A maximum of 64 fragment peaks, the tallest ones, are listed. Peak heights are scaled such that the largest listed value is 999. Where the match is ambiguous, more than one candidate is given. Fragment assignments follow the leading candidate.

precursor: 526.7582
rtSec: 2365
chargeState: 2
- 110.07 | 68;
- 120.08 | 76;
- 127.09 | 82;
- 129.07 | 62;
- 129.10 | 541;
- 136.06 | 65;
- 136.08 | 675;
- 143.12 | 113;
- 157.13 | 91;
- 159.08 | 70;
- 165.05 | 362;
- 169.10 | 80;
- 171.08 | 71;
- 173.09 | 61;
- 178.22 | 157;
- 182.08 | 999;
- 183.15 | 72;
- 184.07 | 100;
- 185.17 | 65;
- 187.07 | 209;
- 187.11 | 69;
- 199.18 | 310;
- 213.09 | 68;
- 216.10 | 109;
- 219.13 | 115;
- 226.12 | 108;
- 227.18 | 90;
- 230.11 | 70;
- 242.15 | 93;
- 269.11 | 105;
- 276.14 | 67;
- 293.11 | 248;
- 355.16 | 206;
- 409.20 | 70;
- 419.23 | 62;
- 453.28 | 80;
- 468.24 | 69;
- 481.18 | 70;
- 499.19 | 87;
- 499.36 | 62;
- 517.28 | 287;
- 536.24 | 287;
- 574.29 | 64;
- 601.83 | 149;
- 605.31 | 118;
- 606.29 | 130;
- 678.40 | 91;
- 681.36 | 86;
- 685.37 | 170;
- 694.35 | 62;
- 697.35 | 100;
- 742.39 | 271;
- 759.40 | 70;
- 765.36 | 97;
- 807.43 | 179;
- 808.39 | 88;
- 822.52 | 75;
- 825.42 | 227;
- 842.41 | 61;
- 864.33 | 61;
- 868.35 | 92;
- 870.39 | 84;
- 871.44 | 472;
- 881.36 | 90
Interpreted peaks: y1 +Y (182.08) | y5 (536.24) | b2 +KM[Oxidation] (276.14) | b4 +QL (517.28) | b6 +PA (685.37) | b7 +G (742.39) | b8 +E (871.44) | y2-H2O (293.11) | b4-CH4SO (453.28) | b7-CH4SO (678.40) | b8-CH4SO (807.43) | int PAG (226.12) | int PAGE (355.16) | imm. Y (136.08)
Best candidate: KM[Oxidation]QLPAGEY
P(correct): 99%
PTMs: oxidation on M2
Calculated monoisotopic mass: 1051.5008 Da
Mass error: +1.0 ppm
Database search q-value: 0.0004
Organism: Homo sapiens
Measured neutral mass: 1051.502 Da

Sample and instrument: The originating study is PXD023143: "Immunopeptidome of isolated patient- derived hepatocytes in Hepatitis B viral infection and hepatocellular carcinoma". Organism: Homo sapiens. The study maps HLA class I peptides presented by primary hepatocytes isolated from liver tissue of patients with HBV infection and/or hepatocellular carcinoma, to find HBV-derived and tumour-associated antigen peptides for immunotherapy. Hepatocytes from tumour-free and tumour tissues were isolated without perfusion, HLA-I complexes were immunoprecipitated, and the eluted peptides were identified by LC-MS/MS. Recorded for this sample: extract: HLA-I bound peptides (immunoprecipitation). No digest: the peptides were measured without adding a protease. Data were collected with HCD fragmentation on Orbitrap Fusion Lumos.